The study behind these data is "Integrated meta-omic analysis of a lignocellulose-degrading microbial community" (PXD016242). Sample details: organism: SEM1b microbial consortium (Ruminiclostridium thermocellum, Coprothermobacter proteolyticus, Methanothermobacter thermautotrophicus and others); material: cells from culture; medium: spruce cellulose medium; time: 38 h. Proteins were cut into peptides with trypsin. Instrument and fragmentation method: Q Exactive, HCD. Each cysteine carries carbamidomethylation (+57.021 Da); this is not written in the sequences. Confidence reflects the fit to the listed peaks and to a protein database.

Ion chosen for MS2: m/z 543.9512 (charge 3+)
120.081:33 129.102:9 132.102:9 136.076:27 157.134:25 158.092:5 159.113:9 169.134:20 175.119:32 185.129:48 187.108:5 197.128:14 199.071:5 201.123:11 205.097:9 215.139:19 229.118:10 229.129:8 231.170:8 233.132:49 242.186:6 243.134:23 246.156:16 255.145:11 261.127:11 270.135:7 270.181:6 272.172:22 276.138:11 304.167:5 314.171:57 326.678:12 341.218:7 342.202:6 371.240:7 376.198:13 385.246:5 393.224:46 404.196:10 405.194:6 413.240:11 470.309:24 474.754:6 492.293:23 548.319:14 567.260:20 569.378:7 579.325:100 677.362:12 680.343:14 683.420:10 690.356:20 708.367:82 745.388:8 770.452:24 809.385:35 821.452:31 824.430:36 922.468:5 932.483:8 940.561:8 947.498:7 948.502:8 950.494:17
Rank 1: M[+15.9949]KQYLEIESVFAR
P(correct): 0.99
Bonds covered: 11 of 12 | Protein match: Enolase (eno, A3DBQ5) | Species: Acetivibrio thermocellus | Residues whose order the peaks leave open: M1-K2
Assigned peaks: 120.081 = imm F, 136.076 = imm Y, 158.092 = y1-NH3+, 159.113 = int SV-CO, 175.119 = y1+, 187.108 = int SV, 215.139 = int LE-CO, 229.129 = y2-NH3+, 243.134 = int LE, 246.156 = y2+, 276.138 = b2+, 376.198 = a3+, 393.224 = y3+, 404.196 = b3+, 405.194 = b6++, 492.293 = y4+, 567.260 = b4+, 579.325 = y5+, 680.343 = b5+, 690.356 = y6-H2O+, 708.367 = y6+, 745.388 = b6-CH4SO+, 809.385 = b6+, 821.452 = y7+, 922.468 = b7+, 932.483 = y8-H2O+, 950.494 = y8+